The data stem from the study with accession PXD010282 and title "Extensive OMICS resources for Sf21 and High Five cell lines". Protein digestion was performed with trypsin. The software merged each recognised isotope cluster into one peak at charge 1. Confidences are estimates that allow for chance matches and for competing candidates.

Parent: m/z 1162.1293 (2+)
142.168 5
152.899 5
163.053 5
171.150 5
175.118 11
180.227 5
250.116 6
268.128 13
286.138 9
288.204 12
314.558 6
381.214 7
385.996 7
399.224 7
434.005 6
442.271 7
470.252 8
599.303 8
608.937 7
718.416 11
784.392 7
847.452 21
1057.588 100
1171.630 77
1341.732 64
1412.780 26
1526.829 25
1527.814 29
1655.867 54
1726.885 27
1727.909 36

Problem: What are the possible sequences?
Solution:
1) VVPSTLAENAGLNPIETVTELR	99%

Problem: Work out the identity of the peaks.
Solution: 171.150 [a2], 175.118 [y1], 268.128 [internal PST-H2O], 286.138 [internal PST], 288.204 [y2], 399.224 [internal PSTL], 599.303 [internal PSTLAE], 718.416 [y6], 847.452 [y7], 1057.588 [y9], 1171.630 [y10], 1341.732 [y12], 1412.780 [y13], 1526.829 [y14], 1655.867 [y15], 1726.885 [y16]

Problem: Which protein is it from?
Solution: T-complex protein 1 subunit delta (LOC118281587, A0A2H1V5C0, Spodoptera frugiperda), residues 456 to 477 (shared; other genes: 1).